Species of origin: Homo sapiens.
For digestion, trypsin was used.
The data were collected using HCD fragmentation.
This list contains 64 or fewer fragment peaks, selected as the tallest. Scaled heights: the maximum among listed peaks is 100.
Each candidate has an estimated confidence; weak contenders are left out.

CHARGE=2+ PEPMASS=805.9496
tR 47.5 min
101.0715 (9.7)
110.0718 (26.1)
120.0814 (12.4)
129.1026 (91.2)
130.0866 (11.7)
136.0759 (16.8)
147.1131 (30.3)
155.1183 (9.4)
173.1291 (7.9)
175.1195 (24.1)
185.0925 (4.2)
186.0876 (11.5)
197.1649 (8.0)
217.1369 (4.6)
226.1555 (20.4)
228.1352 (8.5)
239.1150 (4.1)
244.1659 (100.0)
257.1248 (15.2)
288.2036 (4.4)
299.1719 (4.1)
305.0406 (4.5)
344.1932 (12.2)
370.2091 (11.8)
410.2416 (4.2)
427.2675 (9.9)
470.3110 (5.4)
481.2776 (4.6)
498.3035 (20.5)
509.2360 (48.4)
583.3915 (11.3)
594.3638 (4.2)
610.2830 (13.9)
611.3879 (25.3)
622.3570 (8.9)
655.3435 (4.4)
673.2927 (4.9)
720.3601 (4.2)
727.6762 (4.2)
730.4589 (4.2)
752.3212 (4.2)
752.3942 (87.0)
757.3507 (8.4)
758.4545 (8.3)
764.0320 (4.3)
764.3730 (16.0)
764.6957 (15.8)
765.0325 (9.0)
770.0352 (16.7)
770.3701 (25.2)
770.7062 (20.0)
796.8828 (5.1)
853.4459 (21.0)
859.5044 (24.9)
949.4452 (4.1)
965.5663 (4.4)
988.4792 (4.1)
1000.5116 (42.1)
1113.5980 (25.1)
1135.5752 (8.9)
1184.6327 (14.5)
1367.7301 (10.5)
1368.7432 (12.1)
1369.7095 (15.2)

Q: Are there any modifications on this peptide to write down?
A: No, nothing to report.

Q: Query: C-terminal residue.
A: Lysine, K.

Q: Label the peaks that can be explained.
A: 147.1131 -> y1, 244.1659 -> y2, 655.3435 -> y6, 752.3942 -> y7, 853.4459 -> y8, 1000.5116 -> y9, 1113.5980 -> y10, 1184.6327 -> y11, 1369.7095 -> y13, 427.2675 -> b4, 498.3035 -> b5, 611.3879 -> b6, 758.4545 -> b7, 859.5044 -> b8, 1367.7301 -> b13, 129.1026 -> y1-H2O, 130.0866 -> y1-NH3, 226.1555 -> y2-H2O, 410.2416 -> b4-NH3, 481.2776 -> b5-NH3, 594.3638 -> b6-NH3, 470.3110 -> a5, 583.3915 -> a6, 730.4589 -> a7, 186.0876 -> internal NA, 228.1352 -> internal IN, 257.1248 -> internal NAA, 299.1719 -> internal INA, 370.2091 -> internal INAA, 509.2360 -> internal PPAQD, 101.0715 -> Q immonium, 120.0814 -> F immonium, 1368.7432 -> b13 13C

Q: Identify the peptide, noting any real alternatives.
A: KINAAIFTPPAQDPK
Confidence: high

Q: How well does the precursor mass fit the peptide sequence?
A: Calc. m/z 805.9487, error +1.2 ppm.

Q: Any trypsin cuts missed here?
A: 1: after K1.

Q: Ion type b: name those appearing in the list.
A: b4, b5, b6, b7, b8 and b13.